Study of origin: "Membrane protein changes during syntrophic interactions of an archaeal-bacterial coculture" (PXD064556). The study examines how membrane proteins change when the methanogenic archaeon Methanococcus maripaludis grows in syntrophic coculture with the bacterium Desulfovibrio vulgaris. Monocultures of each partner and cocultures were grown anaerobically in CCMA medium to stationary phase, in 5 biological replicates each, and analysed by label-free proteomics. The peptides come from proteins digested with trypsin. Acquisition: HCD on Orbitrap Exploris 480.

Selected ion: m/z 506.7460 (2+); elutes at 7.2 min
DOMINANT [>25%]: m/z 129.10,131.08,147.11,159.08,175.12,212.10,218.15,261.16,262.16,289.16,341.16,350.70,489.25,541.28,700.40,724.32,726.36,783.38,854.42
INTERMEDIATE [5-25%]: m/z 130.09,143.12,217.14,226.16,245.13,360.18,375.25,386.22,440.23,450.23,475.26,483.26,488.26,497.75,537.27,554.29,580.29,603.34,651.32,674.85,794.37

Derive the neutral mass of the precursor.
By the relation M = (m/z − 1.00728) × 2, M is 1011.477 Da.

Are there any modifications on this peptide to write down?
No, none.

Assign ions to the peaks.
ion	m/z
y4	341.16
y5 +V	440.23
y6 +T	541.28
y8 +GQ	726.36
y9 +G	783.38
y10 +A	854.42
b2 +AS	159.08
y7-H2O	651.32
b3-H2O	212.10
a2	131.08

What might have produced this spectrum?
ASAGGQTVHGGA 0.99

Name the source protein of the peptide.
GDP-L-fucose synthase (wcaG, Q72FX3, Nitratidesulfovibrio vulgaris), residues 312 to 323.